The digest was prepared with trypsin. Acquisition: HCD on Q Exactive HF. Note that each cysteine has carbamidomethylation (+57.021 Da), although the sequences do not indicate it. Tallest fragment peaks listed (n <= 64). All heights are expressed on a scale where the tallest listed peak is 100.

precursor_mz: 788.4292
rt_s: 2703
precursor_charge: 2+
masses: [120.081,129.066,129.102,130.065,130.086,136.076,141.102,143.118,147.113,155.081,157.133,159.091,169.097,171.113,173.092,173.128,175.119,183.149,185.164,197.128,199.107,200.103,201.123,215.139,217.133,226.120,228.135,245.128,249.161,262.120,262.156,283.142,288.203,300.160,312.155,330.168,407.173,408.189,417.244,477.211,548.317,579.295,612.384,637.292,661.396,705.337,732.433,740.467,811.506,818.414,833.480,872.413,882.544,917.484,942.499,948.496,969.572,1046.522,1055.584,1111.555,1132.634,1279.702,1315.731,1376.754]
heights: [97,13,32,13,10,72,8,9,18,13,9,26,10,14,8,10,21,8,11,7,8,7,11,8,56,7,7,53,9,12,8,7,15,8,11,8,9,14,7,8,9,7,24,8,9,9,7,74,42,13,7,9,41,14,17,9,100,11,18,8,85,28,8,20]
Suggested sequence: GAAPFYSAAPLIELR [secure]
Chemical formula: C74H114N18O20 | Theoretical neutral mass: 1574.8457 Da | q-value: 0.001 | Stretches of unproven order: G1-A2, P10-L11
Peaks accounted for: y9 at 969.572, immonium F at 120.081, y10 at 1132.634, y6 at 740.467, immonium Y at 136.076, internal PF-CO at 217.133, internal PF at 245.128, y7 at 811.506, y8 at 882.544, y11 at 1279.702, y1 at 175.119, y12 at 1376.754, y2 at 288.203, internal PFY at 408.189, b2 at 129.066, b11 at 1046.522, internal AP at 169.097, internal AP-CO at 141.102, b3 at 200.103, y3 at 417.244